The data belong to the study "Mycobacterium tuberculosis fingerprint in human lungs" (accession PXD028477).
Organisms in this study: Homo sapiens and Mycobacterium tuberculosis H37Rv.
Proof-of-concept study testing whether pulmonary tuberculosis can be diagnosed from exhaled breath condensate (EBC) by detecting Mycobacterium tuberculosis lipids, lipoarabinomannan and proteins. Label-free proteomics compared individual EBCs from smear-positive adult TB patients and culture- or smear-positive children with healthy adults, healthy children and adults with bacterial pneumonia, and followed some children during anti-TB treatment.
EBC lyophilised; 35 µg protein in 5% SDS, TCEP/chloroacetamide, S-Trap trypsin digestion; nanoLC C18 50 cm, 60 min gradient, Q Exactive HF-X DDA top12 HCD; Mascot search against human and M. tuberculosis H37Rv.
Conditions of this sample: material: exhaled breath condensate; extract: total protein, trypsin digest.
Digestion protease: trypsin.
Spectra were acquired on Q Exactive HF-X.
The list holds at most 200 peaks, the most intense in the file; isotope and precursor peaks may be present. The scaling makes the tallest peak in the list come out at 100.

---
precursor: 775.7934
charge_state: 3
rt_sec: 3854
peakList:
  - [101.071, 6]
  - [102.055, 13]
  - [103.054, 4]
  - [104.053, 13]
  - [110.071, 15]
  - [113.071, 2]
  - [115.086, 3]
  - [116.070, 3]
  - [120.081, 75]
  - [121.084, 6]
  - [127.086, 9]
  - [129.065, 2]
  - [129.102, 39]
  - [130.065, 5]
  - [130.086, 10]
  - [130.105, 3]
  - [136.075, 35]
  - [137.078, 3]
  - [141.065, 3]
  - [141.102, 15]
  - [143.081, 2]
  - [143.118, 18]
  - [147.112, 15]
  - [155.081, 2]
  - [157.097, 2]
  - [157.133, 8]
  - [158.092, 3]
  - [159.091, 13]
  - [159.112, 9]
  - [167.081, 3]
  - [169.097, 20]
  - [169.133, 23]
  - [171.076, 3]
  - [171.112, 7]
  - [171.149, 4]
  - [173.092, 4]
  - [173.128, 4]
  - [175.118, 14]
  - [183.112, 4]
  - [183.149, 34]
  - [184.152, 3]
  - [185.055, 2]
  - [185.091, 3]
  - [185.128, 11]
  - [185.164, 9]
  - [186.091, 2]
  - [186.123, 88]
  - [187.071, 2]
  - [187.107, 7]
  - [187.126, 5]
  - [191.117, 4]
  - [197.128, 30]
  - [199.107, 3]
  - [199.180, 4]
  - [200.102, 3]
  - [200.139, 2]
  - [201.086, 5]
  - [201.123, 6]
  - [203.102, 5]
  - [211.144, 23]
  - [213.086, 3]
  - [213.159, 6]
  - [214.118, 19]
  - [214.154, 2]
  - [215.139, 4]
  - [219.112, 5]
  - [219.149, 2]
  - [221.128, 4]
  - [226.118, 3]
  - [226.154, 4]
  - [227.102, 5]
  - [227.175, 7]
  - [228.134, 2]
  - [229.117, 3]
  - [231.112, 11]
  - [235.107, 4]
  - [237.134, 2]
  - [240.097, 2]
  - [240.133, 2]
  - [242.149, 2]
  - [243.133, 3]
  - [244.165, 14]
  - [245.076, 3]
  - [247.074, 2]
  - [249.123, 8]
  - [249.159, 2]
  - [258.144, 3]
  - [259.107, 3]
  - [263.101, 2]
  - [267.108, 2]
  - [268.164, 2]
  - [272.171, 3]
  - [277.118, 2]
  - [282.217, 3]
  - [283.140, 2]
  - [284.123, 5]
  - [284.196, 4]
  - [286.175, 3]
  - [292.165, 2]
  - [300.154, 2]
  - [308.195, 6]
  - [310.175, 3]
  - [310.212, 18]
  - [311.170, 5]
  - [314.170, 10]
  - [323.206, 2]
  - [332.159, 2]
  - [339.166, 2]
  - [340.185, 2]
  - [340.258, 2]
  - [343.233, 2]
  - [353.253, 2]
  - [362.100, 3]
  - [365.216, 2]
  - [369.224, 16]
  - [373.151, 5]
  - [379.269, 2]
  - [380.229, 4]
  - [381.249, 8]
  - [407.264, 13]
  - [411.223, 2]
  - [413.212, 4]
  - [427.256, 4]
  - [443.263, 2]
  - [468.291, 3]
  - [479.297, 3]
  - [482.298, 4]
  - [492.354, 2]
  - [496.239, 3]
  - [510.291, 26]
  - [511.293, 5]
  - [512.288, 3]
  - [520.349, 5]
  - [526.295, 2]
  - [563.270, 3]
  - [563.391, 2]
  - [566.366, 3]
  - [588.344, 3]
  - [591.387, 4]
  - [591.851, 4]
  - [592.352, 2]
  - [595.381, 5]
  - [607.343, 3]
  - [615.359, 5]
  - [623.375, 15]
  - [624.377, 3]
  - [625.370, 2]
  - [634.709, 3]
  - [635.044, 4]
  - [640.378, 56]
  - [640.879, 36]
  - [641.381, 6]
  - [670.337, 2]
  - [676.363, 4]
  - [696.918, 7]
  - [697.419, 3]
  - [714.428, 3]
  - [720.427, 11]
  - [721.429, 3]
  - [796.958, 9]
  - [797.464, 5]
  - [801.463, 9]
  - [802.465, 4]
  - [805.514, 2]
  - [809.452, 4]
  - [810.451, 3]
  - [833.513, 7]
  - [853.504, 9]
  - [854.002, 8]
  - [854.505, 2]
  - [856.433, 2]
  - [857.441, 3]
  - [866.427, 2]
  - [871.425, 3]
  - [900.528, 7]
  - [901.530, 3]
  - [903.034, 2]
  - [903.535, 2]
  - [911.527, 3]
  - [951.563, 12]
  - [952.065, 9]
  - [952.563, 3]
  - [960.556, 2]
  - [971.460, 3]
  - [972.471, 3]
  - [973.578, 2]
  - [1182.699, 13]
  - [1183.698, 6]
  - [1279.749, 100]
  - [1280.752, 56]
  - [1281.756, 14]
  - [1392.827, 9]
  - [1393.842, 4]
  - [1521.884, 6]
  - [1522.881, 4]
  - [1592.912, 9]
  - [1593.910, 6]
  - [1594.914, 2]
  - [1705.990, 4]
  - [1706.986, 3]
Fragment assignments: 175.12 y1, 272.17 y2, 369.22 y3, 468.29 y4, 615.36 y5, 714.43 y6, 801.46 y7, 900.53 y8, 1182.70 y10, 591.85 y10++, 1279.75 y11, 640.38 y11++, 1392.83 y12, 696.92 y12++, 1521.88 y13, 1592.91 y14, 796.96 y14++, 1705.99 y15, 853.50 y15++, 903.03 y16++, 951.56 y17++, 214.12 b2, 311.17 b3, 158.09 y1-NH3, 186.12 a2, 157.13 internal IA-CO, 159.11 internal VS-CO, 169.10 internal VS-H2O, 169.13 internal VP-CO, 173.09 internal AE-CO, 183.15 internal PL-CO, 185.13 internal IA, 185.16 internal VI-CO, 187.11 internal VS, 197.13 internal VP, 201.09 internal AE, 211.14 internal PL, 213.16 internal VI, 215.14 internal EL-CO, 243.13 internal EL, 268.16 internal VSV-H2O, 284.20 internal VIA, 286.18 internal VSV, 308.20 internal PLP, 310.21 internal VPL, 314.17 internal IAE, 340.19 internal ELP, 380.23 internal PPK[Carbamidomethyl], 381.25 internal PVIA, 407.26 internal VPLP, 411.22 internal AELP, 427.26 internal IAEL, 443.26 internal VFVP, 479.30 internal PPK[Carbamidomethyl]V, 510.29 internal PVIAE, 520.35 internal PLPVI, 591.39 internal PLPVIA, 623.38 internal PVIAEL, 102.06 immonium E, 120.08 immonium F, 121.08 immonium F M+1, 184.15 internal PL-CO M+1, 187.13 a2 M+1, 511.29 internal PVIAE M+1, 592.35 y10++ M+1, 624.38 internal PVIAEL M+1, 640.88 y11++ M+1, 641.38 y11++ M+2, 697.42 y12++ M+1, 797.46 y14++ M+1, 802.47 y7 M+1, 854.00 y15++ M+1, 854.51 y15++ M+2, 901.53 y8 M+1, 903.54 y16++ M+1, 952.07 y17++ M+1, 952.56 y17++ M+2, 1183.70 y10 M+1, 1280.75 y11 M+1, 1281.76 y11 M+2, 1393.84 y12 M+1, 1522.88 y13 M+1, 1593.91 y14 M+1, 1594.91 y14 M+2, 1706.99 y15 M+1
First choice: NVPLPVIAELPPK[Carbamidomethyl]VSVFVPPR
Est. probability: 0.75
Precursor neutral mass: 2324.358 Da